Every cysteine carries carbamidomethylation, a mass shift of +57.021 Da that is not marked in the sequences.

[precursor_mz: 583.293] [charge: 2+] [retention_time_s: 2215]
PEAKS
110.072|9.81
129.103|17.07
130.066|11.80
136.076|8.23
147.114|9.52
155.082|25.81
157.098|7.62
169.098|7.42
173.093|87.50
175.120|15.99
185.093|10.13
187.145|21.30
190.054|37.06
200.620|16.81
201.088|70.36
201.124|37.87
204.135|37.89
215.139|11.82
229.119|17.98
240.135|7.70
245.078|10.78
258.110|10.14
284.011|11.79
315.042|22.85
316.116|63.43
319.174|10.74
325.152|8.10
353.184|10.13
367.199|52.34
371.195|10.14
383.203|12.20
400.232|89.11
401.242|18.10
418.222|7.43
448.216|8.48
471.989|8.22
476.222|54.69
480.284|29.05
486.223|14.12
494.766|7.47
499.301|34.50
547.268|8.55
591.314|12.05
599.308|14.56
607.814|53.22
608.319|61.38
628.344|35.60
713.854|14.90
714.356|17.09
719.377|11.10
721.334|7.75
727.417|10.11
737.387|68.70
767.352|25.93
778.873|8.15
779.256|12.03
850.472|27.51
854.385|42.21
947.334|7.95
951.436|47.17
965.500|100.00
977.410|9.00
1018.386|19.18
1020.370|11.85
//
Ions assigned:
m/z 147.11: y(1)
m/z 204.14: y(2)
m/z 367.20: y(3)
m/z 480.28: y(4)
m/z 737.39: y(6)
m/z 850.47: y(7)
m/z 965.50: y(8)
m/z 201.09: b(2)
m/z 316.12: b(3)
m/z 129.10: y(1)-H2O
m/z 591.31: y(5)-NH3
m/z 719.38: y(6)-H2O
m/z 173.09: a(2)
m/z 353.18: IEQ-H2O internal
m/z 371.20: IEQ internal
m/z 486.22: DIEQ internal
m/z 136.08: imm. Y
Candidate: AEDIEQLYGK
Confidence in the match: secure
Calculated monoisotopic mass: 1164.5663 Da | Cleavages seen: 7 of 9 | Protein match: tRNA-splicing endonuclease subunit Sen2 (TSEN2, Q8NCE0) | Taxon: Homo sapiens | Measured neutral mass: 1164.571 Da

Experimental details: The sample originates from Homo sapiens. Fragmentation was done with HCD.